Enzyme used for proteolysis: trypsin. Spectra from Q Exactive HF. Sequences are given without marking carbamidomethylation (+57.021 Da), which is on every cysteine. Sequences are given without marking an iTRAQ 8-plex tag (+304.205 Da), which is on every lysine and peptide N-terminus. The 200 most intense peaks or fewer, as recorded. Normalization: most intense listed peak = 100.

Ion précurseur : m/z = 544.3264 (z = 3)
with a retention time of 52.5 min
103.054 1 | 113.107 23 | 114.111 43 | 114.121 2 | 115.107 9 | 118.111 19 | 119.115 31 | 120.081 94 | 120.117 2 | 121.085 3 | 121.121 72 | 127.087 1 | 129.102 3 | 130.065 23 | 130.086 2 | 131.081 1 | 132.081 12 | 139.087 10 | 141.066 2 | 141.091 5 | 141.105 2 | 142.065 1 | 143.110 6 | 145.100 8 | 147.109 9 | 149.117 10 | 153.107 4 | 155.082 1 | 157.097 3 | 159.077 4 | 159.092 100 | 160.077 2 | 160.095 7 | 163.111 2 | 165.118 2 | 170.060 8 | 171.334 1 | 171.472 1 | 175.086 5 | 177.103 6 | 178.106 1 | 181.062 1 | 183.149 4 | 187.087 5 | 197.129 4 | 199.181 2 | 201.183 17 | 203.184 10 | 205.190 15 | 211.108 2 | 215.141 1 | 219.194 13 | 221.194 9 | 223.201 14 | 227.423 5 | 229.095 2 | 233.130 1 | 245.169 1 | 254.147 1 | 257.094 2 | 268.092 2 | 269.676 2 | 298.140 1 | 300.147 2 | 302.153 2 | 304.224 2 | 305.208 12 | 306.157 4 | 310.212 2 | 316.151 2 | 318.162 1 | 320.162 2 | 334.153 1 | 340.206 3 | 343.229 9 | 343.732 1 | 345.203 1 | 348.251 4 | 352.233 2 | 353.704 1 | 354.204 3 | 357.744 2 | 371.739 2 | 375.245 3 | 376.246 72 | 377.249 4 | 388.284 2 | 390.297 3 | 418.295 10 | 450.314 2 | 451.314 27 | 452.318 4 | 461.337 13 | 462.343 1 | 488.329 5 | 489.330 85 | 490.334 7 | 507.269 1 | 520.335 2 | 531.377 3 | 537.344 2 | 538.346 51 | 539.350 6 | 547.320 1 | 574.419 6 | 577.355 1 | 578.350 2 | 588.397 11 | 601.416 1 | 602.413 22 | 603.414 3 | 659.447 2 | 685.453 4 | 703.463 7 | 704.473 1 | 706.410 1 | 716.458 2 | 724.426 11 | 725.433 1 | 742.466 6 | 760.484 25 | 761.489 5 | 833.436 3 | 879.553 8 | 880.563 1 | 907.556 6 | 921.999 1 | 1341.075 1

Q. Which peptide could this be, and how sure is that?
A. ALITGFWSK
Confidence: 0.99
Other candidates: none

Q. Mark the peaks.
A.
* 451.314 = y1
* 538.346 = y2
* 269.676 = y2^2
* 724.426 = y3
* 376.246 = b1
* 489.330 = b2
* 602.413 = b3
* 703.463 = b4
* 760.484 = b5
* 907.556 = b6
* 520.335 = y2-18
* 706.410 = y3-18
* 354.204 = y3-17^2
* 685.453 = b4-18
* 742.466 = b5-18
* 348.251 = a1
* 461.337 = a2
* 574.419 = a3
* 879.553 = a6
* 131.081 = int TG-28
* 141.066 = int TG-18
* 159.077 = int TG
* 306.157 = int FW-28
* 334.153 = int FW
* 159.092 = immonium W
* 305.208 = whole tag
* 113.107 = reporter
* 114.111 = reporter
* 114.121 = reporter
* 115.107 = reporter
* 118.111 = reporter
* 119.115 = reporter
* 120.117 = reporter
* 121.121 = reporter
* 160.095 = immonium W+i
* 377.249 = b1+i
* 452.318 = y1+i
* 462.343 = a2+i
* 490.334 = b2+i
* 539.350 = y2+i
* 603.414 = b3+i
* 704.473 = b4+i
* 725.433 = y3+i
* 761.489 = b5+i
* 880.563 = a6+i